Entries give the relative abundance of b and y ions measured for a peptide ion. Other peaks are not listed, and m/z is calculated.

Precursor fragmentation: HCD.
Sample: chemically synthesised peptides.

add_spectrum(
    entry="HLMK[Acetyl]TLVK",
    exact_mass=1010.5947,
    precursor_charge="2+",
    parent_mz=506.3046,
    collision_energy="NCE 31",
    data={147.113: (51, "y1"), 246.181: (26, "y2"), 251.150: (76, "b2"), 276.652: (5, "b4(2+)"), 327.176: (18, "b5(2+)"), 359.265: (8, "y3"), 382.191: (6, "b3"), 383.718: (4, "b6(2+)"), 460.313: (12, "y4"), 552.296: (13, "b4"), 630.419: (14, "y5"), 653.344: (36, "b5"), 761.459: (100, "y6"), 766.428: (42, "b6"), 865.496: (17, "b7"), 874.543: (58, "y7")}
)

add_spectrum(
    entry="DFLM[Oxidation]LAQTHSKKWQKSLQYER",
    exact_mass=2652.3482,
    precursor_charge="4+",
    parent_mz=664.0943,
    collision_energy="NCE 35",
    data={175.119: (95, "y1"), 263.103: (100, "b2"), 376.187: (32, "b3"), 462.251: (11, "y7(2+)"), 467.225: (16, "y3"), 523.222: (11, "b4"), 526.280: (5, "y8(2+)"), 573.309: (11, "y13(3+)"), 595.283: (21, "y4"), 606.992: (11, "y14(3+)"), 619.320: (16, "y9(2+)"), 620.326: (16, "b15(3+)"), 649.337: (11, "b16(3+)"), 649.678: (16, "y15(3+)"), 673.357: (53, "y16(3+)"), 683.367: (16, "y10(2+)"), 708.367: (21, "y5"), 711.052: (53, "y17(3+)"), 747.415: (11, "y11(2+)"), 760.064: (37, "y18(3+)"), 790.931: (26, "y12(2+)"), 795.400: (63, "y6"), 797.758: (21, "y19(3+)"), 859.460: (32, "y13(2+)"), 909.984: (21, "y14(2+)"), 923.495: (26, "y7"), 974.013: (11, "y15(2+)"), 1009.532: (21, "y16(2+)"), 1051.553: (16, "y8"), 1066.074: (16, "y17(2+)"), 1237.632: (11, "y9")}
)

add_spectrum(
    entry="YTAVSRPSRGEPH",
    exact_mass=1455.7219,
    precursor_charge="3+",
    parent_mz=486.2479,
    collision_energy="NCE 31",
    data={156.077: (35, "y1"), 253.130: (14, "y2"), 265.118: (9, "b2"), 390.193: (2, "y7(2+)"), 435.224: (2, "b4"), 511.760: (7, "y9(2+)"), 538.286: (2, "b10(2+)"), 561.294: (15, "y10(2+)"), 596.813: (100, "y11(2+)"), 602.807: (20, "b11(2+)"), 647.337: (85, "y12(2+)"), 651.333: (10, "b12(2+)"), 779.379: (3, "y7")}
)

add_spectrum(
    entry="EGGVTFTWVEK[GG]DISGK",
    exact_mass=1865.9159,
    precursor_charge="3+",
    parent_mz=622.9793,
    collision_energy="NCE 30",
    data={147.113: (8, "y1"), 187.071: (5, "b2"), 204.134: (29, "y2"), 244.093: (13, "b3"), 260.142: (16, "y5(2+)"), 291.166: (42, "y3"), 343.161: (4, "b4"), 381.211: (10, "y6(2+)"), 404.250: (23, "y4"), 445.733: (11, "y7(2+)"), 495.267: (30, "y8(2+)"), 519.277: (25, "y5"), 588.306: (48, "y9(2+)"), 591.277: (2, "b6"), 638.830: (74, "y10(2+)"), 692.325: (3, "b7"), 712.364: (60, "y11(2+)"), 761.415: (40, "y6"), 762.888: (78, "y12(2+)"), 812.422: (5, "y13(2+)"), 840.933: (4, "y14(2+)"), 869.444: (6, "y15(2+)"), 890.458: (100, "y7"), 989.526: (85, "y8"), 1175.605: (38, "y9"), 1276.653: (23, "y10")}
)

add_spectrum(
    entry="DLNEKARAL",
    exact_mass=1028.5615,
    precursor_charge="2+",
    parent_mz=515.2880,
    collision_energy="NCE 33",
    data={132.102: (3, "y1"), 203.139: (3, "y2"), 229.118: (33, "b2"), 279.690: (5, "y5(2+)"), 336.172: (2, "b6(2+)"), 343.161: (16, "b3"), 344.211: (8, "y6(2+)"), 359.240: (16, "y3"), 401.233: (77, "y7(2+)"), 414.222: (15, "b7(2+)"), 430.277: (68, "y4"), 449.741: (7, "b8(2+)"), 457.775: (43, "y8(2+)"), 472.204: (6, "b4"), 558.372: (78, "y5"), 671.336: (4, "b6"), 687.415: (70, "y6"), 801.458: (100, "y7"), 827.437: (1, "b7")}
)

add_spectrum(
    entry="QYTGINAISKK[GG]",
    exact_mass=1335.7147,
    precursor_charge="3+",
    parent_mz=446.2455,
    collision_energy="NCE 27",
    data={131.081: (2, "y1(2+)"), 261.156: (20, "y1"), 292.129: (6, "b2"), 295.187: (4, "y4(2+)"), 330.706: (3, "y5(2+)"), 389.251: (12, "y2"), 393.177: (3, "b3"), 444.269: (4, "y7(2+)"), 450.198: (13, "b4"), 472.780: (2, "y8(2+)"), 476.283: (100, "y3"), 523.304: (6, "y9(2+)"), 563.282: (14, "b5"), 589.367: (51, "y4"), 660.404: (25, "y5"), 677.325: (19, "b6"), 748.362: (10, "b7"), 774.447: (20, "y6")}
)

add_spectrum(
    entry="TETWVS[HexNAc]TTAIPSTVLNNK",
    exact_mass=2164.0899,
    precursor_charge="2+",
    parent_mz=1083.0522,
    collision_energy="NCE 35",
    data={231.098: (12, "b2"), 261.156: (4, "y2"), 332.145: (24, "b3"), 375.199: (11, "y3"), 488.283: (22, "y4"), 518.225: (5, "b4"), 587.351: (5, "y5"), 617.293: (4, "b5"), 688.399: (4, "y6"), 872.484: (100, "y8"), 985.568: (12, "y9"), 1056.605: (6, "y10"), 1157.652: (11, "y11"), 1258.700: (8, "y12")}
)

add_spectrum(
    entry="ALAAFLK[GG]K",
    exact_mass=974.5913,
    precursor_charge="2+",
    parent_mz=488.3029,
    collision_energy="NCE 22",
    data={147.113: (4, "y1"), 185.128: (48, "b2"), 256.166: (32, "b3"), 325.205: (3, "y4(2+)"), 327.203: (19, "b4"), 360.724: (2, "y5(2+)"), 389.251: (13, "y2"), 396.242: (21, "y6(2+)"), 452.784: (8, "y7(2+)"), 474.271: (8, "b5"), 502.335: (26, "y3"), 587.355: (4, "b6"), 649.403: (50, "y4"), 720.440: (46, "y5"), 791.477: (100, "y6"), 829.493: (4, "b7")}
)

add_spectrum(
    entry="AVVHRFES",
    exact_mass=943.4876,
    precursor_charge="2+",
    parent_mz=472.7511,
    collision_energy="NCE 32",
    data={106.050: (5, "y1"), 171.113: (41, "b2"), 270.181: (3, "b3"), 282.174: (2, "b5(2+)"), 338.164: (55, "y5(2+)"), 355.708: (3, "b6(2+)"), 387.698: (46, "y6(2+)"), 407.240: (3, "b4"), 420.230: (8, "b7(2+)"), 437.233: (7, "y7(2+)"), 538.262: (30, "y4"), 563.341: (4, "b5"), 675.321: (94, "y5"), 774.389: (100, "y6"), 873.458: (5, "y7")}
)

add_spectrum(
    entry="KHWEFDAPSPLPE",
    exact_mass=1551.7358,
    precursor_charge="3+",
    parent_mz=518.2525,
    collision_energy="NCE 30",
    data={148.060: (6, "y1"), 245.113: (100, "y2"), 266.161: (2, "b2"), 422.193: (1, "b6(2+)"), 452.240: (2, "b3"), 457.711: (4, "b7(2+)"), 506.238: (4, "b8(2+)"), 549.754: (9, "b9(2+)"), 598.280: (7, "b10(2+)"), 654.822: (4, "b11(2+)"), 728.352: (1, "b5"), 843.378: (2, "b6"), 914.416: (10, "b7"), 1011.468: (2, "b8"), 1098.500: (8, "b9")}
)

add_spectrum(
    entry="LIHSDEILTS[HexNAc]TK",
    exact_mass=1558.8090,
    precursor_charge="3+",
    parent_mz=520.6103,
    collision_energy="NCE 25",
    data={147.113: (2, "y1"), 227.175: (7, "b2"), 248.160: (5, "y2"), 348.172: (4, "b6(2+)"), 364.234: (31, "b3"), 376.705: (2, "y5(2+)"), 404.714: (3, "b7(2+)"), 451.266: (4, "b4"), 461.256: (2, "b8(2+)"), 511.779: (2, "b9(2+)"), 538.272: (4, "y3"), 566.293: (100, "b5"), 639.320: (29, "y4"), 695.336: (44, "b6"), 752.404: (18, "y5"), 808.420: (31, "b7"), 921.504: (5, "b8"), 994.530: (13, "y7"), 1022.552: (2, "b9")}
)

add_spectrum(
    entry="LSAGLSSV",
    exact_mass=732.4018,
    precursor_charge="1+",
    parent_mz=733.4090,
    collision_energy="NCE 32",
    data={118.086: (2, "y1"), 201.123: (19, "b2"), 205.118: (16, "y2"), 272.160: (3, "b3"), 292.150: (22, "y3"), 329.182: (100, "b4"), 405.234: (5, "y4"), 442.266: (22, "b5"), 462.256: (5, "y5"), 529.298: (9, "b6"), 533.293: (9, "y6"), 616.330: (4, "b7"), 620.325: (2, "y7")}
)

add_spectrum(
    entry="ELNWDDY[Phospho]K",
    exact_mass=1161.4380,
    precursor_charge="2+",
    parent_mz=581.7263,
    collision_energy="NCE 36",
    data={147.113: (37, "y1"), 243.134: (13, "b2"), 357.177: (3, "b3"), 390.142: (100, "y2"), 505.169: (57, "y3"), 620.196: (81, "y4"), 806.276: (36, "y5"), 920.319: (19, "y6")}
)